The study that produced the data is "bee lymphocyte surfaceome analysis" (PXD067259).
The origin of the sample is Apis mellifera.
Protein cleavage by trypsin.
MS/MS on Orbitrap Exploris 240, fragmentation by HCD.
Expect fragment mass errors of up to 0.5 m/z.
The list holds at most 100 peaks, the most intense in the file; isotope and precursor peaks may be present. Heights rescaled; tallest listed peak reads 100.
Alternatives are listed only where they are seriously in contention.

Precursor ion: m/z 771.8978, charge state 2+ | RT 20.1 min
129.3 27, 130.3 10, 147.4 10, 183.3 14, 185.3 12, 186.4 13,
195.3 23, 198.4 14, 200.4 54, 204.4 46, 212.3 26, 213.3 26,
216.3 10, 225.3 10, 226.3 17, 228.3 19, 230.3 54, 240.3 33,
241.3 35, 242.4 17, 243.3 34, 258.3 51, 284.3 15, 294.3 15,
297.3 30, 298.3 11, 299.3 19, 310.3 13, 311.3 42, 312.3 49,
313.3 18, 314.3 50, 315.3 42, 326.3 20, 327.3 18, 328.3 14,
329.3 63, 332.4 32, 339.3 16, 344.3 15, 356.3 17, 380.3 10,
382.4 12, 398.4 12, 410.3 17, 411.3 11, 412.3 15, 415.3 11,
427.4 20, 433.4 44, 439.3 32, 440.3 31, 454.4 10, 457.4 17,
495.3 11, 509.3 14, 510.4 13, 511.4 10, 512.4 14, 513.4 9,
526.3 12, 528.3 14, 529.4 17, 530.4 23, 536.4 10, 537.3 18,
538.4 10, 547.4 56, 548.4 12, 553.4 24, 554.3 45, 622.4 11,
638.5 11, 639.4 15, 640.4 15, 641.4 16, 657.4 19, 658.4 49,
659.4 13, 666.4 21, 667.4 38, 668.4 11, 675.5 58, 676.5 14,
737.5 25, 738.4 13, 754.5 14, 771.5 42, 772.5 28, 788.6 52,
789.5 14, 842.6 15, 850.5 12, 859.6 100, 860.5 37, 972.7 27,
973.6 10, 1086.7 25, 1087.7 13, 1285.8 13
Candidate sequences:
#1 QEAQNIAIQNTQGK	confident
Precursor mass error: +0.8 ppm; Share of listed intensity explained: 55%; Bonds covered: 11 of 13; From protein: Hexamerin 110 (Hex110, A0A7M6UMR7); Position in protein: 173-186; Organism: Apis mellifera
Peak assignments: 859.6 -> y8; 329.3 -> b3; 675.5 -> y6; 547.4 -> y5; 230.3 -> a2; 788.6 -> y7; 258.3 -> b2; 314.3 -> y3-H2O; 312.3 -> b3-NH3; 658.4 -> y6-NH3; 204.4 -> y2; 554.3 -> b5-NH3; 433.4 -> y4; 311.3 -> b3-H2O; 667.4 -> b6-NH3; 860.5 -> y8 M+1; 241.3 -> b2-NH3; 240.3 -> b2-H2O; 332.4 -> y3; 439.3 -> b4-H2O; 972.7 -> y9; 1086.7 -> y10; 737.5 -> b7-H2O; 553.4 -> b5-H2O; 530.4 -> y5-NH3; 666.4 -> b6-H2O; 457.4 -> b4; 529.4 -> y5-H2O; 842.6 -> y8-NH3; 789.5 -> y7 M+1; 676.5 -> y6 M+1; 1285.8 -> y12; 1087.7 -> y10 M+1; 659.4 -> y6-NH3 M+1; 548.4 -> y5 M+1; 850.5 -> b8-H2O; 668.4 -> b6-NH3 M+1; 415.3 -> y4-H2O; 973.6 -> y9 M+1